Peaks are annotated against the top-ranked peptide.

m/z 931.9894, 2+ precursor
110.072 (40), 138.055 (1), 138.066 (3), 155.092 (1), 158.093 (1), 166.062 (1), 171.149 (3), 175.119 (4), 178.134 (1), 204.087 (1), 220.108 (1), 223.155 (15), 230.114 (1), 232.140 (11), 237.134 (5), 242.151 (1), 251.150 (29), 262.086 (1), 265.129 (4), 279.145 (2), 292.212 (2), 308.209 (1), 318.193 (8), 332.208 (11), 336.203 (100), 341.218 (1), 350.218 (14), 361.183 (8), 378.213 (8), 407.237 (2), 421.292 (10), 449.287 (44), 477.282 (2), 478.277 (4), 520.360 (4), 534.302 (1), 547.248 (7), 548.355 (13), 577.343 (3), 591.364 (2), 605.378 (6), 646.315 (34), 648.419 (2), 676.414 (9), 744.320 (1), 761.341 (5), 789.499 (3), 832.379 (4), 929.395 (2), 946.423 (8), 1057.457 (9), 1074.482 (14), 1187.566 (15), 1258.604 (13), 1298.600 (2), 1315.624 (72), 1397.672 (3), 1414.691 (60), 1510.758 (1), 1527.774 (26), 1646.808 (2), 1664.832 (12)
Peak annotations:
175.119,y1
232.140,y2
361.183,y3
547.248,y5
646.315,y6
761.341,y7
832.379,y8
946.423,y9
1074.482,y10
1187.566,y11
1258.604,y12
1315.624,y13
1414.691,y14
1527.774,y15
1664.832,y16
336.203,b3
449.287,b4
548.355,b5
605.378,b6
676.414,b7
789.499,b8
158.093,y1-NH3
744.320,y7-NH3
929.395,y9-NH3
1057.457,y10-NH3
1298.600,y13-NH3
1397.672,y14-NH3
1510.758,y15-NH3
318.193,b3-H2O
171.149,a2
308.209,a3
421.292,a4
520.360,a5
648.419,a7
223.155,internal-HL-CO
237.134,internal-VH
242.151,internal-IQ
251.150,internal-HL
341.218,internal-LVGA
350.218,internal-VHL
407.237,internal-HLVG
110.072,imm H
ID: VVHLVGAIQNADVGEEGR, very high
Modified residues: none
Theoretical neutral mass: 1861.9646 Da
Error: -0.2 ppm
Explained intensity: 92%
Backbone bonds with an ion: 15 of 17
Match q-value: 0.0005
Measured neutral mass: 1861.964 Da
Order taken from the database: G14-E15

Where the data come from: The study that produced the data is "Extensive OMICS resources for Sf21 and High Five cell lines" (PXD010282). Species in the dataset: Spodoptera frugiperda and Trichoplusia ni. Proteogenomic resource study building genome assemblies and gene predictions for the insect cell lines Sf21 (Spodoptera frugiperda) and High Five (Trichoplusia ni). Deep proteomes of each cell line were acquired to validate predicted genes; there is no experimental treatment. Sample conditions: strain: Sf21; material: cells; extract: tryptic peptides, high pH reversed-phase prefractionated; method: MaxQuant Andromeda peak list, HCD FTMS. Protease: trypsin. Where isotope peaks gave a fragment's charge, it was converted to its singly charged m/z.